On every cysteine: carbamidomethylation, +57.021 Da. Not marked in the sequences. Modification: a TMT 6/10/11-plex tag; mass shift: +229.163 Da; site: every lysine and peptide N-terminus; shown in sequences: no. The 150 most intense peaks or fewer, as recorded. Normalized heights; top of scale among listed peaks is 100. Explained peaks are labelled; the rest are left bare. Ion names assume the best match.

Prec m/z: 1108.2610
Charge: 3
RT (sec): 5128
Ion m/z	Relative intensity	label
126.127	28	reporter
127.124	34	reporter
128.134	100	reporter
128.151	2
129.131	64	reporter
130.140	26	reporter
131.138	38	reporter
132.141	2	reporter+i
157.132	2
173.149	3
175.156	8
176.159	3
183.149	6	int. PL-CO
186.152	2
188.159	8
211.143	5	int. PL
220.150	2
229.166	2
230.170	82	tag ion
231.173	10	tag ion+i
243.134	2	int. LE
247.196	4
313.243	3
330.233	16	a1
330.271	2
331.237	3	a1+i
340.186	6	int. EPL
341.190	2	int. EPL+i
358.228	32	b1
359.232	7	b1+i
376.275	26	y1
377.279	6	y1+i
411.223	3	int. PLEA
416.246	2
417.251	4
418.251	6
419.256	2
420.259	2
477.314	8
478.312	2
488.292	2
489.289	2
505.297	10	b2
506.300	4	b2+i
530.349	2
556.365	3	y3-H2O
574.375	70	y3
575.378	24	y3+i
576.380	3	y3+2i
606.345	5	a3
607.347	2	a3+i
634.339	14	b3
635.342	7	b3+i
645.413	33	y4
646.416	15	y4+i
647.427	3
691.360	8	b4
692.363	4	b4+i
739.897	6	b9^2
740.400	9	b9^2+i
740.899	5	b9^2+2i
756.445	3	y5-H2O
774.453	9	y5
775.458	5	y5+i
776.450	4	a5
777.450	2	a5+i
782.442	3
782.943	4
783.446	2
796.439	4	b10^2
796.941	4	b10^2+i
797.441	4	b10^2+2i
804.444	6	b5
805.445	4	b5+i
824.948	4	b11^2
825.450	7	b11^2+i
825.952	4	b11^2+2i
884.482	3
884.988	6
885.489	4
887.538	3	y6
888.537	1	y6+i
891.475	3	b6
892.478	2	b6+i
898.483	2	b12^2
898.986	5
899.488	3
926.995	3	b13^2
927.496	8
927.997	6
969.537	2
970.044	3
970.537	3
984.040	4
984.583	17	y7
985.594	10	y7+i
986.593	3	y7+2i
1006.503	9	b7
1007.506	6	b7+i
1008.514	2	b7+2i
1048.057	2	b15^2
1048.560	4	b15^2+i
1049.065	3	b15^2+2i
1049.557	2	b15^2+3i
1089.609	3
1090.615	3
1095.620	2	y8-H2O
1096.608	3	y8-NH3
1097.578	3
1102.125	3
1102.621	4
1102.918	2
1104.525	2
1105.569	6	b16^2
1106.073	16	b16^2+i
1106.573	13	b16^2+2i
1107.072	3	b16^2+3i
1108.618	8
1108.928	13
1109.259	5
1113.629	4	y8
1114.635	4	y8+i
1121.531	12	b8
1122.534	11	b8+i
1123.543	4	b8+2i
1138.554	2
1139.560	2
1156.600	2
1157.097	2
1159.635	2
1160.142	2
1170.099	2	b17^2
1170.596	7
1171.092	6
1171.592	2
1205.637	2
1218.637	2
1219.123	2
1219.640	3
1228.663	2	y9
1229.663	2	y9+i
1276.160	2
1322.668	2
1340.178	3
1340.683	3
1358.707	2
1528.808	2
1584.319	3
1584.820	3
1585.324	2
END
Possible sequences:
  QFEGLSDDKLGFGLEDEPLEAPTK: 99%
Molecular formula: C141[13C]12H239N30[15N]3O48
Precursor error: +0.7 ppm
Matched intensity: 80%
From protein: Erlin-2 (Erlin2, Q8BFZ9)
Protein positions: 315-338
Stretches of unproven order: L14-E15, P22-T23

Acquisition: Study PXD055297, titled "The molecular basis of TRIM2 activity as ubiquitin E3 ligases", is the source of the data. Organisms in this study: Homo sapiens and Mus musculus. Sample conditions: method: TMT isobaric labelling, high pH reversed-phase fractionation, nanoLC-MS/MS DDA; fraction: fraction 11. Digestion enzyme: trypsin. Spectra were acquired by HCD fragmentation.